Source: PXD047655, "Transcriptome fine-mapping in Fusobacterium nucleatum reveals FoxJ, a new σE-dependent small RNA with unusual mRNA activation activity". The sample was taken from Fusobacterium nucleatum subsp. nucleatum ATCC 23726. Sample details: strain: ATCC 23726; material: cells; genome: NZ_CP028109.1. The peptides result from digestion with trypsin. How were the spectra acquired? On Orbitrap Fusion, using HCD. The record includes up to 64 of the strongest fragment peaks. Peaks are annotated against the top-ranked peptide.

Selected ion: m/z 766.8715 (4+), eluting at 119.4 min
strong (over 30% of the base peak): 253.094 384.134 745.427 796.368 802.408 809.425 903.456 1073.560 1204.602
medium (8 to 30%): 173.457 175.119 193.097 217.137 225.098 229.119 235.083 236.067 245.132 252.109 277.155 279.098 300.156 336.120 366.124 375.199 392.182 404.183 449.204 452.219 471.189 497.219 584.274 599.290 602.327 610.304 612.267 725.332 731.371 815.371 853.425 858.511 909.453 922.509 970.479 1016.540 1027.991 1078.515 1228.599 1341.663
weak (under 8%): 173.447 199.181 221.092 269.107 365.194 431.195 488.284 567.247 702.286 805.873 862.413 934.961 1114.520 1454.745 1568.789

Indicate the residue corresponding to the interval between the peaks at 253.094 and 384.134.
Peak-to-peak difference 131.040; matches methionine (M), residue mass 131.040.

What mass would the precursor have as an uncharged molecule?
3063.457 Da = 4 × (m/z − 1.00728).

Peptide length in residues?
It has 27 residues.

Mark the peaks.
y1 +R at 175.119, y3 +AE at 375.199, y4 +I at 488.284, y5 +N at 602.327, y6 +E at 731.371, y7 +A at 802.408, y8 +T at 903.456, y9 +I at 1016.540, y10 +G at 1073.560, y11 +M at 1204.602, y12 +H at 1341.663, y13 +I at 1454.745, y14 +N at 1568.789, y15++ +H at 853.425, y16++ +Y at 934.961, y17++ +A at 970.479, y18++ +D at 1027.991, y19++ +T at 1078.515, b2 +DH at 253.094, b3 +M at 384.134, b4 +I at 497.219, b5 +L at 610.304, b6 +D at 725.332, b7 +A at 796.368, b8 +L at 909.453, b14++ at 805.873, b15++ +I at 862.413, b2-H2O at 235.083, b3-H2O at 366.124, a2 at 225.098, internal MI-CO at 217.137, internal LD at 229.119, internal MI at 245.132, internal HN at 252.109, internal HM at 269.107, internal LDA at 300.156, internal HNI at 365.194

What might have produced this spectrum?
DHMILDALTDAYHNIHMGITAENIAER (99%)

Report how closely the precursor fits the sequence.
The computed m/z is 766.8708; the error is therefore +0.9 ppm.